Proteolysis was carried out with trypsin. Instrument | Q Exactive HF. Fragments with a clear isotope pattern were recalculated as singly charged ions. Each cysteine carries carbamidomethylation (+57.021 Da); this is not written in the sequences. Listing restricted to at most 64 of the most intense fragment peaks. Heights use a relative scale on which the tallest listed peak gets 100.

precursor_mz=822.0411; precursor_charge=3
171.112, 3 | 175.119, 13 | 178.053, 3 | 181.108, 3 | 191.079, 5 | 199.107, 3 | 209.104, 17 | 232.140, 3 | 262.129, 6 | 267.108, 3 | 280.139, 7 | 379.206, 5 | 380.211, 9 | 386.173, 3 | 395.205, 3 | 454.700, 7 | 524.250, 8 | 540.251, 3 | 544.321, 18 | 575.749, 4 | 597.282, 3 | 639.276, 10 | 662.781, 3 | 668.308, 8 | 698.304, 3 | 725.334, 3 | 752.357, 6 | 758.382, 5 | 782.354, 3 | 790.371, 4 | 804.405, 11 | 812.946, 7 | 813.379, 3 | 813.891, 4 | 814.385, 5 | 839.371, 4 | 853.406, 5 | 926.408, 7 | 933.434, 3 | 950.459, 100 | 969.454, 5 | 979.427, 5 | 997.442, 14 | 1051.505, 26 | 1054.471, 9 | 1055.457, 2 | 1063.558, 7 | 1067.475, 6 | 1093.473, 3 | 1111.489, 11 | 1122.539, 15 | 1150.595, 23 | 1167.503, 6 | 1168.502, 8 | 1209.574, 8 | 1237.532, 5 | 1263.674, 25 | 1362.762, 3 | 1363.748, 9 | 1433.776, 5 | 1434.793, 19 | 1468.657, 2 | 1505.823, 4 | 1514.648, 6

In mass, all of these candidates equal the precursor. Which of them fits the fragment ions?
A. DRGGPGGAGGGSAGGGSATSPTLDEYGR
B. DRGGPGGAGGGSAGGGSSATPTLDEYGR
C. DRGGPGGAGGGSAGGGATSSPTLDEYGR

Candidate B. Ion matches (b and y): 23 for A, 25 for B and 22 for C.

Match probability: 0.99
Identified fragments: y1 (175.119) | y2 (232.140) | y3 (395.205) | y4 (524.250) | y5 (639.276) | y6 (752.357) | y7 (853.406) | y8 (950.459) | y9 (1051.505) | y10 (1122.539) | y11 (1209.574) | y17++ (813.379) | b4 (386.173) | b6 (540.251) | b7 (597.282) | b8 (668.308) | b9 (725.334) | b10 (782.354) | b11 (839.371) | b12 (926.408) | b13 (997.442) | b14 (1054.471) | b15 (1111.489) | b16 (1168.502) | b20 (1514.648) | y8-NH3 (933.434) | b12-H2O++ (454.700) | b13-H2O (979.427) | b15-H2O (1093.473) | b16-H2O++ (575.749) | b17-H2O (1237.532) | b18-H2O++ (662.781) | b19-H2O++ (698.304) | a13 (969.454) | internal TP-CO (171.112) | internal TP (199.107)